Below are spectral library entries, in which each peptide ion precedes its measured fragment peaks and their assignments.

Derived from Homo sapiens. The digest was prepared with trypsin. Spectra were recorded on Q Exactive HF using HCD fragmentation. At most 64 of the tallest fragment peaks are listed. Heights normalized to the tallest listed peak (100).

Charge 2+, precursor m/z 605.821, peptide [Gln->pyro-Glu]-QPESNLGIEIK
120.081 = 13
129.102 = 7 y1-H2O
130.086 = 4 y1-NH3
136.076 = 2
147.113 = 8 y1
159.092 = 6
171.077 = 2
175.119 = 3
181.097 = 5 a2
185.165 = 3
207.113 = 3
209.092 = 11 b2
215.140 = 5
243.135 = 2
249.123 = 18
254.151 = 3
260.197 = 7 y2
266.150 = 2
272.160 = 5
276.166 = 7
277.118 = 30
288.203 = 3
300.157 = 5
303.973 = 9
313.114 = 3
338.134 = 6 b3
345.182 = 3
357.249 = 3
371.227 = 6 y3-H2O
380.228 = 2
383.193 = 2
389.240 = 5 y3
390.202 = 4
401.205 = 2
417.173 = 2
419.228 = 4
447.257 = 7
454.276 = 4
458.263 = 4
477.284 = 6
503.249 = 3
520.281 = 7
521.200 = 3 b5-H2O
530.265 = 3
534.304 = 4
548.271 = 6
551.330 = 100
559.347 = 13 y5
587.300 = 3
588.289 = 3
633.355 = 5
643.346 = 2
652.294 = 7 b6
664.416 = 5
672.424 = 5 y6
690.359 = 3
721.438 = 18
728.393 = 3
733.389 = 2
777.389 = 4
786.472 = 3 y7
822.484 = 19
873.501 = 4 y8
935.569 = 11
Estimated confidence: 99%

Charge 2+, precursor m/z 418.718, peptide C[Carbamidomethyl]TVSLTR
120.081 = 8
129.102 = 23
130.086 = 9
133.043 = 8 a1
136.076 = 18
143.081 = 3
147.044 = 3
147.113 = 17
153.066 = 3
158.092 = 6 y1-NH3
171.076 = 7
173.129 = 3
175.119 = 66 y1
189.069 = 6
201.123 = 3
204.133 = 4
215.139 = 3
216.136 = 5
223.155 = 9
233.164 = 5
234.091 = 10 a2
234.145 = 9
242.150 = 3
243.133 = 4
244.071 = 5
244.136 = 5
248.160 = 5
251.150 = 9
260.197 = 3
262.085 = 6 b2
276.167 = 4 y2
278.152 = 4
285.167 = 3
286.149 = 4
288.138 = 5
289.161 = 6
303.177 = 100
303.968 = 5
343.143 = 3 b3-H2O
347.220 = 10
347.975 = 3
361.196 = 4
379.208 = 6
383.212 = 11
389.251 = 4 y3
400.193 = 3
400.248 = 3
400.984 = 7
401.167 = 6
401.229 = 8
409.712 = 3 precursor-H2O^2
415.183 = 7
476.283 = 26 y4
492.298 = 9
494.236 = 3
519.290 = 4
575.351 = 29 y5
577.292 = 8
588.367 = 3
605.375 = 3
676.395 = 8 y6
680.312 = 3
724.359 = 4
737.331 = 4
Estimated confidence: 99%

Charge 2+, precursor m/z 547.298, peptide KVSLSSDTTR
120.081 = 3
129.102 = 67
130.087 = 3
136.076 = 16
147.113 = 5
158.092 = 5 y1-NH3
173.092 = 3
175.119 = 28 y1
183.149 = 9
195.089 = 4
210.160 = 3 b2-H2O
211.144 = 5 b2-NH3
212.857 = 3
212.888 = 11
222.135 = 5
228.170 = 7 b2
235.118 = 5
238.130 = 6
240.134 = 3
248.113 = 13
251.151 = 4
266.124 = 51
282.181 = 3
303.953 = 9
303.993 = 3
376.194 = 12
377.215 = 9 y3
400.292 = 3
414.221 = 9
473.747 = 6
482.752 = 6
483.255 = 8 y9^2
516.782 = 6
529.288 = 11
530.271 = 9
530.794 = 4
533.272 = 4
537.791 = 10
538.293 = 11 precursor-H2O^2
538.783 = 13 precursor-NH3^2
539.268 = 4
552.308 = 13
552.802 = 3
566.301 = 7
579.277 = 5 y5
596.279 = 4
617.299 = 11
629.069 = 3
629.320 = 4
632.823 = 4
648.324 = 5
666.306 = 16 y6
672.092 = 3
678.843 = 4
679.100 = 5
724.336 = 4
730.386 = 8
779.382 = 9 y7
810.410 = 4
827.437 = 100
827.618 = 3
848.413 = 3 y8-H2O
866.421 = 74 y8
965.489 = 27 y9
Estimated confidence: 99%

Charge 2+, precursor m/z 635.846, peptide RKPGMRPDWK
129.102 = 27 y1-H2O
130.086 = 6 y1-NH3
136.075 = 4
147.113 = 9 y1
157.108 = 11
175.119 = 28
182.129 = 6
212.880 = 21
218.151 = 3
234.145 = 5
239.150 = 4
244.093 = 4
244.166 = 8
258.146 = 4
268.178 = 5 b2-NH3
285.205 = 4 b2
288.203 = 3
301.118 = 3
303.941 = 4
303.985 = 9
322.187 = 14
333.192 = 8 y2
343.163 = 4
363.711 = 4 b6^2
373.174 = 3
374.252 = 5
453.206 = 3
454.199 = 6
461.243 = 7 b8-NH3^2
469.753 = 100 b8^2
469.829 = 5
472.250 = 6
478.759 = 6
489.278 = 10
521.246 = 3
522.238 = 5
541.786 = 4
545.271 = 5 y4
562.800 = 7 b9^2
563.285 = 10
567.281 = 4
571.351 = 11
571.798 = 79
603.329 = 10
603.626 = 4
604.298 = 14
605.293 = 6
605.812 = 6
613.298 = 12
614.841 = 4
617.303 = 37
626.310 = 15
626.830 = 27 precursor-H2O^2
627.331 = 56 precursor-NH3^2
650.380 = 3
705.353 = 13
726.420 = 4 b6
818.434 = 4
949.456 = 7
950.472 = 5
986.502 = 14 y8
987.490 = 6
1061.533 = 5
1114.573 = 6 y9
Estimated confidence: 95%